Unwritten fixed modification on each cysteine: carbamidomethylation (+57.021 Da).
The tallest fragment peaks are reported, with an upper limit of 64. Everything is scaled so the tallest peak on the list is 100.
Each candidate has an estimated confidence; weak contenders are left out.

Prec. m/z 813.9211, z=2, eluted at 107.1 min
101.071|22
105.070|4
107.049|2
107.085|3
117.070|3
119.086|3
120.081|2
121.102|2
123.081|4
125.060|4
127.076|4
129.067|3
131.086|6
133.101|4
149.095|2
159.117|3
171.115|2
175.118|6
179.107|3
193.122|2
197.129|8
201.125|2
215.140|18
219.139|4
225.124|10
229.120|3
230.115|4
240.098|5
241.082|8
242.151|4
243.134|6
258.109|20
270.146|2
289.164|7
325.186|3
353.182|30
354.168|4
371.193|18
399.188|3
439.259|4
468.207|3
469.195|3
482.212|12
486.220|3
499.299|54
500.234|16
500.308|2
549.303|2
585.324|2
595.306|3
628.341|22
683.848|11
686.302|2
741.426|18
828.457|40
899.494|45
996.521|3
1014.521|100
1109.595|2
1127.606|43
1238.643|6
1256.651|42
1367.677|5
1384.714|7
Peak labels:
1014.52,y10
499.30,y5
899.49,y9
1127.61,y11
1256.65,y12
828.46,y8
353.18,b3-18
628.34,y6
101.07,imm Q
258.11,int QE
215.14,a2
371.19,b3
741.43,y7
500.23,b4
683.85,y13-18^2
225.12,b2-18
1384.71,y13
289.16,y3
1238.64,y12-18
243.13,b2
175.12,y1
240.10,int QE-18
1367.68,y13-17
354.17,b3-17
242.15,int LQ
230.12,int QE-28
325.19,int PLGG
595.31,b5-18
229.12,int ID
486.22,int QEID
1109.60,y11-18
201.13,int SL
Putative peptide: ELQEIDASLEPLGGR
Probability: 99%
Formula: C69H115N19O26
Calculated monoisotopic mass: 1625.8261 Da
Mass error: +1.0 ppm
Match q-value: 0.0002
From protein: Mitochondrial escape protein 2 (YME2, P32843)
Organism: Saccharomyces cerevisiae

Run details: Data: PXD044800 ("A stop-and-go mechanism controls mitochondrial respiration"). The material is from Saccharomyces cerevisiae. Enzyme: trypsin. Tandem mass spectra were obtained on Orbitrap Exploris 480.